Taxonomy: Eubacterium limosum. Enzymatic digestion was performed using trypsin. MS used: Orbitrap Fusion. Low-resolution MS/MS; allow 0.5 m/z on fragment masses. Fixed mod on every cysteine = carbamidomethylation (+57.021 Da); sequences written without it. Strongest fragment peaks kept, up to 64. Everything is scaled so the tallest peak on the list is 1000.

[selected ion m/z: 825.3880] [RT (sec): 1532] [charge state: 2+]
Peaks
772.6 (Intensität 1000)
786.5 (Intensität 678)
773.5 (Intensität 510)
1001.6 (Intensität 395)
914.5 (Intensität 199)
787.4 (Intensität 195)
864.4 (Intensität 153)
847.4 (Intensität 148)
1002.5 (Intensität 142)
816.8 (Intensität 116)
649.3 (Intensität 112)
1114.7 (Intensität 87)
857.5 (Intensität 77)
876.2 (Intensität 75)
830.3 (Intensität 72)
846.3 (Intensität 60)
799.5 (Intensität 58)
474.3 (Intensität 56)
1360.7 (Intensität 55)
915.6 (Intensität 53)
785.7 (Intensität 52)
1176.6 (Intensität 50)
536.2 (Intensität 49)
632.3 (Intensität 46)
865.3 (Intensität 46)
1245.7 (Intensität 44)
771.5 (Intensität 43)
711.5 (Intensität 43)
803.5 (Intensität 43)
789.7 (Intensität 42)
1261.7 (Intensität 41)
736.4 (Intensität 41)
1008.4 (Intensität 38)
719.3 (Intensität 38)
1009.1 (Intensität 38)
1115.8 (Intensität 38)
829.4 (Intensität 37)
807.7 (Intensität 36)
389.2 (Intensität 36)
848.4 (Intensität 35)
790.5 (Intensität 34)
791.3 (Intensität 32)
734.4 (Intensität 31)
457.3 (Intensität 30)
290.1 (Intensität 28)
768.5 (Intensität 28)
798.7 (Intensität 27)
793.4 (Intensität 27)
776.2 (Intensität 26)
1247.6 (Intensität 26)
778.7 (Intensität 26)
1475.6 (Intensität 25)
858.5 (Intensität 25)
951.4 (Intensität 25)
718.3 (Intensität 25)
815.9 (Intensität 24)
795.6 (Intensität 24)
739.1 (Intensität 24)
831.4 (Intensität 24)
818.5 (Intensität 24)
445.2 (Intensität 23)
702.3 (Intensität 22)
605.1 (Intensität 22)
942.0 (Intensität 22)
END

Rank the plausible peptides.
NNCFISGAPSQAIDR (confident)

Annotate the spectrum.
y7 786.5
y10 1001.6
y9 914.5
y7 M+1 787.4
b8 864.4
b8-NH3 847.4
y10 M+1 1002.5
b5 649.3
y11 1114.7
y8 857.5
b8-H2O 846.3
y4 474.3
b13 1360.7
y9 M+1 915.6
b11 1176.6
b4 536.2
b5-NH3 632.3
b8 M+1 865.3
y13++ 711.5
y12 1261.7
b6 736.4
b6-NH3 719.3
y11 M+1 1115.8
b3 389.2
b8-NH3 M+1 848.4
y4-NH3 457.3
y2 290.1
b7 793.4
b12 1247.6
b14 1475.6
y8 M+1 858.5
b6-H2O 718.3

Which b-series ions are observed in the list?
b3, b4, b5, b6, b7, b8, b11, b12, b13 and b14.

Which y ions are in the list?
y2, y4, y7, y8, y9, y10, y11, y12 and y13.